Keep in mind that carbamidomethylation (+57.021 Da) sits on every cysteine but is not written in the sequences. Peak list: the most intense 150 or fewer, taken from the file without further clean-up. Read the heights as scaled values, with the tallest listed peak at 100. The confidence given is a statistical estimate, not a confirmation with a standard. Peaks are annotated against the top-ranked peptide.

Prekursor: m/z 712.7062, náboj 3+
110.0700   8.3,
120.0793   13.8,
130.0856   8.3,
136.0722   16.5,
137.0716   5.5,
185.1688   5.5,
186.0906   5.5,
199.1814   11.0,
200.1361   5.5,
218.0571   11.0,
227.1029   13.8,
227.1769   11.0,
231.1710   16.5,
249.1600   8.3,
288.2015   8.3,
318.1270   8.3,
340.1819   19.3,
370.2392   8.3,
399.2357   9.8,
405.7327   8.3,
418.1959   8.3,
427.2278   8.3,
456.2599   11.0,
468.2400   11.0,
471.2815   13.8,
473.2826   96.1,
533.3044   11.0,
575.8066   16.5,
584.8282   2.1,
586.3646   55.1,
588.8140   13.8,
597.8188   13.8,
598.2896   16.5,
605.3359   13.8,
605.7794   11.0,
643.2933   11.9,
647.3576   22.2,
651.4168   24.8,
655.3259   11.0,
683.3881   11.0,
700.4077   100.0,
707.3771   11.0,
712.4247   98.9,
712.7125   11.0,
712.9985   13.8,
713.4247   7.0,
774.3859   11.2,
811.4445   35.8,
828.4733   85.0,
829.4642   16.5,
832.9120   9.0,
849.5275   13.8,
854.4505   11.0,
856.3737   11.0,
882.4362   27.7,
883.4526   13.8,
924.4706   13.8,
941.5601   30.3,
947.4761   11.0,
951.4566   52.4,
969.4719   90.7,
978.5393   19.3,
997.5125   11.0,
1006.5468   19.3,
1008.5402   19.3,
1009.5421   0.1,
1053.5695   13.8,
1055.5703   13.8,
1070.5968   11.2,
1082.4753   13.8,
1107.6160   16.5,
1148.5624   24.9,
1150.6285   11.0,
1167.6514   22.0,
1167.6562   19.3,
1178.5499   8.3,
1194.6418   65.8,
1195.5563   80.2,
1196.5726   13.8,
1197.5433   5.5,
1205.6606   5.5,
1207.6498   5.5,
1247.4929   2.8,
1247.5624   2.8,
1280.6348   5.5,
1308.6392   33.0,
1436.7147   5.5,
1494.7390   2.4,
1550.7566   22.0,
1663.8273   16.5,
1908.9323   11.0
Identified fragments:
y2 +IR: 288.2015
y4 +GQ: 473.2826
y5 +L: 586.3646
y6 +N: 700.4077
y7 +Q: 828.4733
y8 +L: 941.5601
y8²⁺: 471.2815
y9 +E: 1070.5968
y10 +P: 1167.6514
b2 +IL: 227.1769
b8: 882.4362
b9 +S: 969.4719
b11 +PE: 1195.5563
b11²⁺: 598.2896
b12 +L: 1308.6392
b13 +Q: 1436.7147
b14 +N: 1550.7566
b15 +L: 1663.8273
y3-NH3: 399.2357
y4-NH3: 456.2599
y6-NH3: 683.3881
y7-NH3: 811.4445
y9-NH3: 1053.5695
y10-NH3: 1150.6285
y10-NH3²⁺: 575.8066
b9-H2O: 951.4566
a2: 199.1814
precursor³⁺: 712.7125
internal PE: 227.1029
imm(H): 110.0700
Peptide: ILCMHGGLSPELQNLGQIR
Probability: 0.99
Chemical formula: C91H154N28O27S2
Theoretical neutral mass: 2135.0980 Da
Precursor error: -0.6 ppm
Explained intensity: 53%
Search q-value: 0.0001
Species: Actinidia chinensis

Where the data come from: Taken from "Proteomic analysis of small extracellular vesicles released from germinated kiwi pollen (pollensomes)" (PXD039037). Sample from Actinidia chinensis. Experimental condition: material: extracellular vesicles from pollen; treatment: germinated pollen; medium: germination medium (10% sucrose, boric acid, calcium nitrate). The protease used was trypsin. The data come from TripleTOF 6600.